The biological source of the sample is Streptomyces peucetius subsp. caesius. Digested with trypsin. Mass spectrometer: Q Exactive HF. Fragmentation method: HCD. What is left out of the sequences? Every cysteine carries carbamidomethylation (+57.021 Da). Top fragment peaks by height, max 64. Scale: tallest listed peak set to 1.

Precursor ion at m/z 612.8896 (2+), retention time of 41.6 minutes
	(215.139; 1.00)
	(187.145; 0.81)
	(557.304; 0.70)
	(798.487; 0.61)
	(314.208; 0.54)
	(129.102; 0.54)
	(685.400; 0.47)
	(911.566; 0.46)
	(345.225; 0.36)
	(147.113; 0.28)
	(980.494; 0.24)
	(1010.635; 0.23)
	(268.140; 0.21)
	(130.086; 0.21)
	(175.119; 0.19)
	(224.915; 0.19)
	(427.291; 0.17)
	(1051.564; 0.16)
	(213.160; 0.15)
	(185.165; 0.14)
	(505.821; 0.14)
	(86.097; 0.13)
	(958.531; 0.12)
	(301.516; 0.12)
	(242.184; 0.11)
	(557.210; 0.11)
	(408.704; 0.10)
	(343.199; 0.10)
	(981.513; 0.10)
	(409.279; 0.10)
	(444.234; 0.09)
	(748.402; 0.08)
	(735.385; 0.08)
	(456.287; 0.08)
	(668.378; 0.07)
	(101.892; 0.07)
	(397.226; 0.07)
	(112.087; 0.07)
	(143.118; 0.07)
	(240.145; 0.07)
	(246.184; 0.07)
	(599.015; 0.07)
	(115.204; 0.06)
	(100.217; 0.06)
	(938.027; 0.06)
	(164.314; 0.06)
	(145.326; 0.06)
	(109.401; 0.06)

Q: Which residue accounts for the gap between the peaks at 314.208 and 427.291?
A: Peak-to-peak difference 113.083; matches leucine or isoleucine (L/I), residue mass 113.084.

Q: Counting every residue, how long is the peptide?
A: Number of residues: 11.

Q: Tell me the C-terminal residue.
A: R = arginine.

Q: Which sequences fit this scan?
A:
1. TLVLLKPDAVR (very high)

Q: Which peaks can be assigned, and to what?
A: imm. L/I = 86.10, imm. R-NH3 = 112.09, y1 = 175.12, internal LV-CO = 185.17, a2 = 187.15, internal LV = 213.16, b2 = 215.14, internal LK = 242.18, b3 = 314.21, y6^2 = 343.20, y3 = 345.23, b4-H2O = 409.28, b4 = 427.29, y8^2 = 456.29, y9^2 = 505.82, y5 = 557.30, y6-NH3 = 668.38, y6 = 685.40, y7 = 798.49, y8 = 911.57, y9 = 1010.64

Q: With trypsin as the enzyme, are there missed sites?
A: Missed sites: 0.

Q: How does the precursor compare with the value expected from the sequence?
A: From the calculated m/z, 612.8874, an error of +3.7 ppm follows.